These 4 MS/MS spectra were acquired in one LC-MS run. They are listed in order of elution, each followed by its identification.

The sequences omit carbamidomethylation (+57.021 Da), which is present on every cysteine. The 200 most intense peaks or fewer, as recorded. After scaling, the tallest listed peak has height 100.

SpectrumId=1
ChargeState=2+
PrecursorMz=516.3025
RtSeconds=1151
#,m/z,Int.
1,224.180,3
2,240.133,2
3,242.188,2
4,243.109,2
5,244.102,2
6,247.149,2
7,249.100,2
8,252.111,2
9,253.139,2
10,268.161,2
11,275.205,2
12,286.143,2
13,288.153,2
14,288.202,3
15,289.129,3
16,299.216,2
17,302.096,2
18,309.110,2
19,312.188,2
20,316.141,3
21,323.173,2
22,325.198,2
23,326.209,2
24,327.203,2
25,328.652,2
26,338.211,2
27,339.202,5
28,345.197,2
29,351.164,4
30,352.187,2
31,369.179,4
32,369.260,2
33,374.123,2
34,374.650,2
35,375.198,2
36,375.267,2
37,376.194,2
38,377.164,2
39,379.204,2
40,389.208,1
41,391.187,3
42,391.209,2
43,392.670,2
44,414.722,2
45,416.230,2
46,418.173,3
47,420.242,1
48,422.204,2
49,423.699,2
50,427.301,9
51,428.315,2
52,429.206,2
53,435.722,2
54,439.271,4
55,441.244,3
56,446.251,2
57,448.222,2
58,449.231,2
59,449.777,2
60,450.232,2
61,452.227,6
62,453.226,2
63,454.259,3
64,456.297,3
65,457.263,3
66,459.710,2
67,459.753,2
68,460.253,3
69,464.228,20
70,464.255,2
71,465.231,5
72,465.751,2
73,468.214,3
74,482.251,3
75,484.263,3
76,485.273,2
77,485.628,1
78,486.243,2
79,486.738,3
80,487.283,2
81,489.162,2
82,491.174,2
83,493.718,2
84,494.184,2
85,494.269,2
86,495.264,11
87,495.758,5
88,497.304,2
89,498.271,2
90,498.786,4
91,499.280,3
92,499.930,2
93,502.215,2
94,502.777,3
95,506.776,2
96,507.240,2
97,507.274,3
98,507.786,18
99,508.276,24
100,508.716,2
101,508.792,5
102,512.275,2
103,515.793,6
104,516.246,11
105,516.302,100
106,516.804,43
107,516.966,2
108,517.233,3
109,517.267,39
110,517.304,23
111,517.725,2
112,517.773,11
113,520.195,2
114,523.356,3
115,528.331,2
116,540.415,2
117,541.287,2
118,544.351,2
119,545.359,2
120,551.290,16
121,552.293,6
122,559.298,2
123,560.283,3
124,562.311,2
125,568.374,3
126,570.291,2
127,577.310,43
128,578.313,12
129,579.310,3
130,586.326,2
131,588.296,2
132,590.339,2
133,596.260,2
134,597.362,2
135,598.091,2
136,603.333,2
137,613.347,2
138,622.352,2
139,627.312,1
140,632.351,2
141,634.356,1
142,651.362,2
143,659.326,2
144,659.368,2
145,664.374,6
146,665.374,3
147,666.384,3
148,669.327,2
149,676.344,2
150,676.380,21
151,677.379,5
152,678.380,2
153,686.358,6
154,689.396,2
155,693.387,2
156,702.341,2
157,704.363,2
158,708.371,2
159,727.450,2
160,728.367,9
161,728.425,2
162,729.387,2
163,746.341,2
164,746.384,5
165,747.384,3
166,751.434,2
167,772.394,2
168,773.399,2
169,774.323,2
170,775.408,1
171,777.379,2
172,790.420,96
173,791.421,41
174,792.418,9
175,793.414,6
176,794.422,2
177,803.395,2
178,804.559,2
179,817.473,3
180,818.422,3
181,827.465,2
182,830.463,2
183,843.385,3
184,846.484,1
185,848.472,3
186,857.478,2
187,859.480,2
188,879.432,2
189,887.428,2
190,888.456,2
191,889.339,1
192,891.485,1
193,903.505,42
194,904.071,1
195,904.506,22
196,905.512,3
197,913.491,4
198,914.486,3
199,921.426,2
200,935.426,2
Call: KLNVIGTMR, probability 0.99
Calculated monoisotopic mass: 1030.5957 Da
Bond coverage: 5 of 8
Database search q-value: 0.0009
Fragment matches:
prec(2+) 516.302
y7 790.420
prec(2+) 13C 516.804
y5 577.310
y8 903.505
y7 13C 791.421
y8 13C 904.506
y6 676.380
y4 464.228
prec-NH3(2+) 507.786
y5 13C 578.313
y7 13C2 792.418
y7 13C3 793.414
y6 13C 677.379
b3-NH3 339.202
y4 13C 465.231
y5-NH3 560.283
b5 568.374
y8 13C2 905.512
y2-NH3 289.129
y7-NH3 773.399
y5-H2O 559.298
int(LNV) 327.203
y6 13C2 678.380
b2 242.188
b8-H2O(2+) 420.242

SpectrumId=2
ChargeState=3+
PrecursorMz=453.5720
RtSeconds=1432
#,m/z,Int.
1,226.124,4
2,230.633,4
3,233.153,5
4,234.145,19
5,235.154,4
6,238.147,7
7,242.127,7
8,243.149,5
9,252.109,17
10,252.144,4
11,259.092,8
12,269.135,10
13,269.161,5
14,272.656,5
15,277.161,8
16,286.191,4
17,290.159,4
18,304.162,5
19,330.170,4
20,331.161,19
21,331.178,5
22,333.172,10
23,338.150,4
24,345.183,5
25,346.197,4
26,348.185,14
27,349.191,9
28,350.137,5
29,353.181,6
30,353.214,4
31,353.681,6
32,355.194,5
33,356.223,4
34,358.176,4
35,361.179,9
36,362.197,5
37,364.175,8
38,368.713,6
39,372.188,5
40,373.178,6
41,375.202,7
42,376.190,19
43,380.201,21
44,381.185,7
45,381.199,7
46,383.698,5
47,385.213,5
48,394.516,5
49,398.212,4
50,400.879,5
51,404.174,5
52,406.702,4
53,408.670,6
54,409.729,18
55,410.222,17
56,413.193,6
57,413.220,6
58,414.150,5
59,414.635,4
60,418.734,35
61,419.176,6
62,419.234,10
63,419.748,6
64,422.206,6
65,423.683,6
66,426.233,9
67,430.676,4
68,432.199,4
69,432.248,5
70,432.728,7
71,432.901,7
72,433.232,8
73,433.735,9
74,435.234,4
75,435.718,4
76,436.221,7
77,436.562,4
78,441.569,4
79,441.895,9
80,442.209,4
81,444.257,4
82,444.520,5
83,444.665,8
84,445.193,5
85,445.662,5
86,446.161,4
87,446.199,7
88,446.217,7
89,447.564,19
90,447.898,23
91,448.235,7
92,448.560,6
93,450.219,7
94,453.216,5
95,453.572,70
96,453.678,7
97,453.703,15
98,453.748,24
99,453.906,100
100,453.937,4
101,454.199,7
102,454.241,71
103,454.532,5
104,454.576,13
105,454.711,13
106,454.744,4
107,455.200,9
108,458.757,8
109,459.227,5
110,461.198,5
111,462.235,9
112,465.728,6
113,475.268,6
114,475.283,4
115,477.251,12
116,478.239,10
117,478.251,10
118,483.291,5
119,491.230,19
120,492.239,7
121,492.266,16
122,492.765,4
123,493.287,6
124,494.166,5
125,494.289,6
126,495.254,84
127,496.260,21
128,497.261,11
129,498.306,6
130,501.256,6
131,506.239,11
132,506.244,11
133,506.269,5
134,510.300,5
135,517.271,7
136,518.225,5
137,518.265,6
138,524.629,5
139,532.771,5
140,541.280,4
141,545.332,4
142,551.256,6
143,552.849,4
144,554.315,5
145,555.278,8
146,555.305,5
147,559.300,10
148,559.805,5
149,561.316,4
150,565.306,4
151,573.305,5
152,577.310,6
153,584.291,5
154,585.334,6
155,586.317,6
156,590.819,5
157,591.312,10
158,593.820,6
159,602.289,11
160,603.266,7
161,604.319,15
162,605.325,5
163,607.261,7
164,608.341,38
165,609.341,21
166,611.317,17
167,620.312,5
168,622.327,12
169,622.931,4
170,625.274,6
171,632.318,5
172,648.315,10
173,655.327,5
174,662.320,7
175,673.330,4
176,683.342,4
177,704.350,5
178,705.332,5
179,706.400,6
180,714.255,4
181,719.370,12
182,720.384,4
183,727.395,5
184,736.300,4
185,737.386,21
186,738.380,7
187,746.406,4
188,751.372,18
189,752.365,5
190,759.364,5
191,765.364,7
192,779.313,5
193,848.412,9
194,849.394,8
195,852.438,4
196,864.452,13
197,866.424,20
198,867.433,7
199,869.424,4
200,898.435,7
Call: HNKIEELFNSK, probability 0.99
Calculated monoisotopic mass: 1357.6990 Da
Bond coverage: 9 of 10
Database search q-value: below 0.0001
Fragment matches:
y4 495.254
prec(3+) 453.572
y5 608.341
prec-NH3(3+) 447.898
y4 13C 496.260
b3 380.201
y6 737.386
y5 13C 609.341
y7 866.424
prec-H2O(3+) 447.564
y2 234.145
b6(2+) 376.190
y3-NH3 331.161
b6 751.372
b2 252.109
y10(2+) 611.317
b5-H2O 604.319
y3 348.185
b7 864.452
y4-H2O 477.251
y6-H2O 719.370
b5 622.327
y4 13C2 497.261
y4-NH3 478.239
y5-NH3 591.312
y7-H2O 848.412
int(LFNS) 462.235
int(EE) 259.092
y7-NH3 849.394
prec-NH3(3+) 13C 448.235
b4-H2O(2+) 238.147
int(LFN) 375.202
y7 13C 867.433
b7(2+) 432.728
b4 493.287
y9(2+) 554.315
b3-H2O 362.197
b8(2+) 506.269
b5-H2O 13C 605.325
b4-H2O 475.283

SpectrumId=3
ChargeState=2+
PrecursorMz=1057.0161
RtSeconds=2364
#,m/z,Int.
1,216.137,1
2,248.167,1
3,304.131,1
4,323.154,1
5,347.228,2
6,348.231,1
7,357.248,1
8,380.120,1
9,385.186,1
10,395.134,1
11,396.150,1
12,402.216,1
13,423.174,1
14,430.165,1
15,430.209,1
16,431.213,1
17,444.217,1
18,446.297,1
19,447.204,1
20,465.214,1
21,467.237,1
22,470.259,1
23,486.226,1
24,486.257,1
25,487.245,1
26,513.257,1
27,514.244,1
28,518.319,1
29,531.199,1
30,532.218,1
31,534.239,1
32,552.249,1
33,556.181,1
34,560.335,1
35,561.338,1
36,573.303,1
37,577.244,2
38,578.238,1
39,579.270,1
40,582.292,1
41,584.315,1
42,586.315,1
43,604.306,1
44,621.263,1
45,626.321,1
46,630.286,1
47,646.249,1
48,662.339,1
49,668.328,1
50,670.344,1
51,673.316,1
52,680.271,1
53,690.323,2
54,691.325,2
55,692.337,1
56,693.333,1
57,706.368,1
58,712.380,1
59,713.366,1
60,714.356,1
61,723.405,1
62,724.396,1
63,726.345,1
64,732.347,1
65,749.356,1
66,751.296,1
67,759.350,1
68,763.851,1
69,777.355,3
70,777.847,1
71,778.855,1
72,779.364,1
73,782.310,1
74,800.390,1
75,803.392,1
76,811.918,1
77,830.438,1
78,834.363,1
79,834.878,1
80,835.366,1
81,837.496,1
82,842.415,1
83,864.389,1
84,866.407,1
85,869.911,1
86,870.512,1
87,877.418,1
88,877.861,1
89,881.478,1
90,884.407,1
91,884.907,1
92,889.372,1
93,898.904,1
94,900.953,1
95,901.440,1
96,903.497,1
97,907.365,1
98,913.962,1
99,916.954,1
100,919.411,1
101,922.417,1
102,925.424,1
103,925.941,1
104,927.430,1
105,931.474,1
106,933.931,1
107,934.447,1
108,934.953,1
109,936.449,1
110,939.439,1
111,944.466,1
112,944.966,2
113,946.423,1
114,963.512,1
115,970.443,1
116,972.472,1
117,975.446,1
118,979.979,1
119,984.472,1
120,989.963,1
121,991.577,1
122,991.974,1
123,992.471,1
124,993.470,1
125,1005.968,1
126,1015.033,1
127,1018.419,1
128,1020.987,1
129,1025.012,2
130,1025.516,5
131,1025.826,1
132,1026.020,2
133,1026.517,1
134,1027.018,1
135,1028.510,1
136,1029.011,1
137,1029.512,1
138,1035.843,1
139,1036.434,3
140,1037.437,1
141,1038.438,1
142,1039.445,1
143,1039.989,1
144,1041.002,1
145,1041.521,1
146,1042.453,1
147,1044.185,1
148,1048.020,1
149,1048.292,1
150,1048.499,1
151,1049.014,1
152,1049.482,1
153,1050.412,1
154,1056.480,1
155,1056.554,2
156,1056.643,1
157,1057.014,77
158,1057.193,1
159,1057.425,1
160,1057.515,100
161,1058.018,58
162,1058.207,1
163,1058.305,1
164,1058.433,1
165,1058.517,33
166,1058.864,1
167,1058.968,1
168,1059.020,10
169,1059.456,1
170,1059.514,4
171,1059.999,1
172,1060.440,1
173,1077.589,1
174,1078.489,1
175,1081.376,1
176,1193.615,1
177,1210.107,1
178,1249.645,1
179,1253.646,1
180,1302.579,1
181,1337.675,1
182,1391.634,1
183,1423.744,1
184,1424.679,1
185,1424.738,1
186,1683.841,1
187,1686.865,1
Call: GPAGFM(ox)LSSGDPSGLYNVVTK, probability 0.99
Calculated monoisotopic mass: 2112.0198 Da
Bond coverage: 13 of 20
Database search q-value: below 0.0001
Fragment matches:
prec(2+) 13C 1057.515
prec(2+) 1057.014
prec(2+) 13C2 1058.018
prec-CH4SO(2+) 13C 1025.516
b11 1036.434
b8 777.355
b7 690.323
prec-CH4SO(2+) 13C2 1026.020
prec-CH4SO(2+) 1025.012
b6 577.244
y3 347.228
b5 430.209
prec-CH4SO(2+) 13C3 1026.517
y5 560.335
prec-NH3(2+) 1048.499
y6 723.405
y10 1077.589
prec-H2O(2+) 1048.020
y4 446.297
b8-H2O 759.350
b11 13C 1037.437
y19(2+) 979.979
y6-NH3 706.368
b11 13C2 1038.438
b9-CH4SO 800.390
y5 13C 561.338
b11-H2O 1018.419
b8-CH4SO 713.366
y16 1683.841
y20(2+) 1028.510
int(GFM(ox)L) 465.214
y9-NH3 963.512
b9 864.389
y12 1249.645
y18(2+) 944.466
y3 13C 348.231
y20(2+) 13C 1029.011
b5 13C 431.213
y16(2+) 842.415
b11 13C3 1039.445

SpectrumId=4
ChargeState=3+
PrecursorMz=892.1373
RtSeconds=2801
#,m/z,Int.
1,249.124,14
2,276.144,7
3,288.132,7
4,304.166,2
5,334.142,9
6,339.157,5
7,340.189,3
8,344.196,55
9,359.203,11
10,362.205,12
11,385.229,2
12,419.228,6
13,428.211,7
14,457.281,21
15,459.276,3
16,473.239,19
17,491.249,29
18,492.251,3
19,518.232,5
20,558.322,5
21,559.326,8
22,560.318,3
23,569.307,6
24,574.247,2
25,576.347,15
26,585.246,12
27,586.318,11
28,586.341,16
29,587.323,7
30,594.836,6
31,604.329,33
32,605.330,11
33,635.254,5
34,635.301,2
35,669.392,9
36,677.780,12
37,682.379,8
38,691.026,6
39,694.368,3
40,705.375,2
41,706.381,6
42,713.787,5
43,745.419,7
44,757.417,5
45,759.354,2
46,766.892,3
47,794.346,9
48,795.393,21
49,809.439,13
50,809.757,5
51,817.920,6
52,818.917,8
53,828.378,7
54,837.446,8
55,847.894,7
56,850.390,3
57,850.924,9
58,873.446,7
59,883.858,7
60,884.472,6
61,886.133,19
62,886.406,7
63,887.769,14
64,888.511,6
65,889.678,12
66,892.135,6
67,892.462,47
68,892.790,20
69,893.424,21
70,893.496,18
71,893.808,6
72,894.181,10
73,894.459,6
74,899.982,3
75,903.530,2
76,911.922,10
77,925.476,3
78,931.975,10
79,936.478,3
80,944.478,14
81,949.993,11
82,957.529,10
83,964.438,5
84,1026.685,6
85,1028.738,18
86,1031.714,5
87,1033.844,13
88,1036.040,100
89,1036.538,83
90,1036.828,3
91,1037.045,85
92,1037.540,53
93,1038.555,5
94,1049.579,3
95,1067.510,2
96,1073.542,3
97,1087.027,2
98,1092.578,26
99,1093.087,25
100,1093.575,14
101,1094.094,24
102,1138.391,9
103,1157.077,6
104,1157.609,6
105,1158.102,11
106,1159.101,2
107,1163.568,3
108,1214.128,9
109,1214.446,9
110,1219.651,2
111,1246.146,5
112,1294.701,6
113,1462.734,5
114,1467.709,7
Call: FTIELPLDLTAAQIEEIVMKDER, probability 0.90
Calculated monoisotopic mass: 2673.3935 Da
Bond coverage: 6 of 22
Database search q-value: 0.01
Fragment matches:
y18(2+) 1036.040
y18(2+) 13C2 1037.045
y18(2+) 13C 1036.538
b3-H2O 344.196
y18(2+) 13C3 1037.540
b5 604.329
b4 491.249
y19(2+) 1092.578
y19(2+) 13C 1093.087
prec-H2O(3+) 886.133
b4-H2O 473.239
b2 249.124
b3 362.205
b5 13C 605.330
b5-H2O 586.318
y15(2+) 873.446
b5-H2O 13C 587.323
prec(3+) 892.135
y20(2+) 1157.077
b4 13C 492.251
y2 304.166

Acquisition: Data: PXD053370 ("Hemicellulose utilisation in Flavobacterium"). The analysed material came from Flavobacterium sp. F52. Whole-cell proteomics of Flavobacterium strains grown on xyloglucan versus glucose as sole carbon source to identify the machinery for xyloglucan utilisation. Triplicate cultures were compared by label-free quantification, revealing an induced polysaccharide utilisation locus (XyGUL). Sample conditions: strain: DSM2064 (UW101); material: whole cells; medium: minimal A medium with glucose. Proteins were digested with trypsin. Spectrometer: Orbitrap Fusion.